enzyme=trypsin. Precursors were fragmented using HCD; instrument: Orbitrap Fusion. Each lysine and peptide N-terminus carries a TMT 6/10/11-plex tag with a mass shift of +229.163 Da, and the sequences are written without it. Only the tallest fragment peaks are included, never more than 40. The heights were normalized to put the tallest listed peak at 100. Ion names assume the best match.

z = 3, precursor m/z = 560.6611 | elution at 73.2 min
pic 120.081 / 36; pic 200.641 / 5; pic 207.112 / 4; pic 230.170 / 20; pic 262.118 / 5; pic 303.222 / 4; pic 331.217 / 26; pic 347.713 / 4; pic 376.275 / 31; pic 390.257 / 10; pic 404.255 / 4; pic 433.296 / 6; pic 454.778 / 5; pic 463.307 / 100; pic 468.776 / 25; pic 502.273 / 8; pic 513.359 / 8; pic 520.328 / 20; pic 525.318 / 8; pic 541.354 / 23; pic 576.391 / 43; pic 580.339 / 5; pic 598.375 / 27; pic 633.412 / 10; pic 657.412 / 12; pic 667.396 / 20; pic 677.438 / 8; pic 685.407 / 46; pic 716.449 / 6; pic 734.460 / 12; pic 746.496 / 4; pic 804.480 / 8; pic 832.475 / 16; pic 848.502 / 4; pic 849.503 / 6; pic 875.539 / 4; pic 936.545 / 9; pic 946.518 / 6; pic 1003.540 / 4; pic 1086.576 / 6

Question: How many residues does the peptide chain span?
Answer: 12 residues in total.

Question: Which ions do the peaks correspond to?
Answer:
y1 +K	376.275
y2 +S	463.307
y3 +L	576.391
y4 +T	677.438
y5 +G	734.460
y6 +N	848.502
b1 +T	331.217
b3 +PI	541.354
b4 +G	598.375
b5 +S	685.407
b6 +F	832.475
b7 +N	946.518
b8 +G	1003.540
y5-H2O	716.449
b5-H2O	667.396
b9-H2O	1086.576
a1	303.222
a3	513.359
a5	657.412
a6	804.480
FN internal	262.118
imm(F)	120.081
tag ion	230.170

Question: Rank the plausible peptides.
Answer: TPIGSFNGTLSK (confidence 0.99)

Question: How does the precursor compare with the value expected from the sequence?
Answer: Compared with the calculated m/z (560.6626), the error amounts to -2.7 ppm.

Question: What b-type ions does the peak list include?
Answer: b1, b3, b4, b5, b6, b7 and b8.